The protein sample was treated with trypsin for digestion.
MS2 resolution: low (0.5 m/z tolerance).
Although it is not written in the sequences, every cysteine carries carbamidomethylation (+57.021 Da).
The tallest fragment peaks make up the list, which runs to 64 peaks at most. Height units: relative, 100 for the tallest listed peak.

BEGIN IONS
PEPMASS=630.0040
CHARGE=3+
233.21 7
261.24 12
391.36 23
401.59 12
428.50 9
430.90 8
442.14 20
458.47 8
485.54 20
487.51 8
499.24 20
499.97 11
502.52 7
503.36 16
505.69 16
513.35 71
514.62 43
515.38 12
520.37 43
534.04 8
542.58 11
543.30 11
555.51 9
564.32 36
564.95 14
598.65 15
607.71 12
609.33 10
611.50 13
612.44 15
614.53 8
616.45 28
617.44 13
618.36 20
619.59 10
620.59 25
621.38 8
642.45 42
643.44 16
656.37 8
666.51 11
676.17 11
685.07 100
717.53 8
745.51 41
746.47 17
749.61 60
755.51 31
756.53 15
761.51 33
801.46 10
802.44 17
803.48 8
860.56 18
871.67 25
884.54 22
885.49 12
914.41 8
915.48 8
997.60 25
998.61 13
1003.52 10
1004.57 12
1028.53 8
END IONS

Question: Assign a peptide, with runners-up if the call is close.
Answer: NPRPSDFTLVQLEPFK (0.99)

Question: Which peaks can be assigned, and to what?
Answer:
391.36  y3
520.37  y4
761.51  y6
860.56  y7
430.90  y7^2
487.51  y8^2
611.50  y10^2
233.21  b4^2
915.48  b8
458.47  b8^2
1028.53  b9
514.62  b9^2
564.32  b10^2
685.07  b12^2
749.61  b13^2
871.67  b15^2
502.52  y4-H2O
503.36  y4-NH3
616.45  y5-NH3
555.51  b10-H2O^2
676.17  b12-H2O^2
617.44  y5-NH3 isotope